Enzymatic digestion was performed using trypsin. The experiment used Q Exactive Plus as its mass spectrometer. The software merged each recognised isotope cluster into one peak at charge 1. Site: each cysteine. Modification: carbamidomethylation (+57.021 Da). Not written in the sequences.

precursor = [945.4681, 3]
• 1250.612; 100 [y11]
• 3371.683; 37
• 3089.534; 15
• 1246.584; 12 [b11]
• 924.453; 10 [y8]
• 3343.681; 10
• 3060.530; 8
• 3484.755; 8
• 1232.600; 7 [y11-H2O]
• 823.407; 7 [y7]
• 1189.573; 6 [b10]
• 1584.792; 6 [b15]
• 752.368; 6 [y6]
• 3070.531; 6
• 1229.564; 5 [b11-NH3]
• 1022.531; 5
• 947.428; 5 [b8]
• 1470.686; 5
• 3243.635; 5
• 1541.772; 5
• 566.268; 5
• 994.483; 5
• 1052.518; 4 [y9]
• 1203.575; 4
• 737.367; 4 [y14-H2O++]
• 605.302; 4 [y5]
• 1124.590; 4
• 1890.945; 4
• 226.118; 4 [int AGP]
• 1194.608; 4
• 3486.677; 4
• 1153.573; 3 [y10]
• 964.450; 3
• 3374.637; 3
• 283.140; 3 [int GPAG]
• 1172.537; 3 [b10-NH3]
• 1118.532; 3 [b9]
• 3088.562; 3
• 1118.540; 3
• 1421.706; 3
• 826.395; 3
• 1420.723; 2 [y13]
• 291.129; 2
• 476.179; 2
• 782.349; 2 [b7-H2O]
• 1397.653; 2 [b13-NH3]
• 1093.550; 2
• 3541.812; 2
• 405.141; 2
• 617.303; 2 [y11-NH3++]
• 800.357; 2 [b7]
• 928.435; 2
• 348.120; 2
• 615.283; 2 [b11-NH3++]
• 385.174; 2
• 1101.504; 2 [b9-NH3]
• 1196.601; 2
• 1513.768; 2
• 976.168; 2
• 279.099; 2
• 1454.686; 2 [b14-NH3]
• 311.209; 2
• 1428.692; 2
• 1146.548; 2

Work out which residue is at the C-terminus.
Arginine (R).

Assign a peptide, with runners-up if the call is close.
DEAVHTFFK[Carbamyl]AGPAGIPTQTAFSQNTR [highly likely]

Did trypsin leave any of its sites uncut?
None were missed.

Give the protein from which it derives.
Dihydroxy-acid dehydratase (ilvD, Q9I6E0), residues 369 to 394.

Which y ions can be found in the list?
y5, y6, y7, y8, y9, y10, y11 and y13.